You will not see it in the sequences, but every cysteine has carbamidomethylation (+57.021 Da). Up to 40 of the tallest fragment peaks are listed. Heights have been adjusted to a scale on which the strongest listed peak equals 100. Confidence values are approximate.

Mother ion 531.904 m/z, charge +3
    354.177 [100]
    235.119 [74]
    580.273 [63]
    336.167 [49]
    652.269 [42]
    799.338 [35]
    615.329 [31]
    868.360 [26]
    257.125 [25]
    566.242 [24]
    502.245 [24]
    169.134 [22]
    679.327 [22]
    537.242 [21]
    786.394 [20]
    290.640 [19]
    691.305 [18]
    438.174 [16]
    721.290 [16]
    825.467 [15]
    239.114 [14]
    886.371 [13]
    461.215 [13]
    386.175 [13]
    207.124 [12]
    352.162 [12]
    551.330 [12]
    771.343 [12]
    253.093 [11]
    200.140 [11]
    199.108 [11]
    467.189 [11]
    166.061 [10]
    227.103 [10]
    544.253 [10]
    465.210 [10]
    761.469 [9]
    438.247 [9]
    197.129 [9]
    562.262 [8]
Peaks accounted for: {"y2": 257.125, "y3": 354.177, "y5": 580.273, "y5++": 290.640, "b4": 438.174, "b5": 537.242, "b6": 652.269, "b7": 799.338, "b8": 886.371, "y2-H2O": 239.114, "y3-H2O": 336.167, "y4-H2O": 465.210, "y5-H2O": 562.262, "y6-NH3": 691.305, "b8-H2O": 868.360, "a7": 771.343, "int PE-CO": 199.108, "int PH-CO": 207.124, "int PE": 227.103, "int PH": 235.119, "int DH": 253.093, "int DHV": 352.162, "int PEPH": 461.215, "int DHVD": 467.189}
Candidate: GQDHVDFSQPEPHT (very strong, 99%)
Calculated mass: 1592.6855 Da; Bonds covered: 8 of 13; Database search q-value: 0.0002; Protein: Semaphorin-7A (Sema7a, Q9QUR8); Residues: 60-73; Order taken from the database: G1-H4, P10-E11, H13-T14

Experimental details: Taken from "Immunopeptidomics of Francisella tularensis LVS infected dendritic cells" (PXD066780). Enzyme: none (no digestion step). Acquired on Q Exactive.